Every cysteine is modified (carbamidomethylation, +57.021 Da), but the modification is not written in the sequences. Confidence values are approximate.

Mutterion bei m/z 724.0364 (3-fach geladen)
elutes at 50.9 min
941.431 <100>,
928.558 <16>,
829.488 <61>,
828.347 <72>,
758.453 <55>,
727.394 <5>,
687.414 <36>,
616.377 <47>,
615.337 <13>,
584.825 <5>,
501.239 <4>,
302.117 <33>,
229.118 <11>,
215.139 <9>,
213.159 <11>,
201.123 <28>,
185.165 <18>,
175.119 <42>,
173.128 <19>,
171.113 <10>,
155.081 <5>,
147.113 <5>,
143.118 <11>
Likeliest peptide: RETNPDDLPGM[Oxidation]VAAAGVLTAR (85%)
Modifications: oxidation on M11
Formula: C90H152N28O32S
Theoretical neutral mass: 2169.0848 Da
Explained intensity: 94%
Observed mass: 2169.087 Da
Peak identities:
941.431 <100> b8,
928.558 <16> y10,
829.488 <61> y9,
828.347 <72> b7,
758.453 <55> y8,
727.394 <5> n/a,
687.414 <36> y7,
616.377 <47> y6,
615.337 <13> y13²⁺,
584.825 <5> n/a,
501.239 <4> b4,
302.117 <33> int PGM[Oxidation],
229.118 <11> int DL,
215.139 <9> int LT,
213.159 <11> int VL,
201.123 <28> int DL-CO,
185.165 <18> int VL-CO,
175.119 <42> y1,
173.128 <19> n/a,
171.113 <10> int VA,
155.081 <5> int PG,
147.113 <5> n/a,
143.118 <11> int VA-CO

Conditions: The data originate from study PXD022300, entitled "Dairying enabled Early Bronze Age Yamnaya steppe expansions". Experimental condition: organism: Homo sapiens; material: dental calculus (ancient). Protease: trypsin. Spectra were acquired on Q Exactive HF.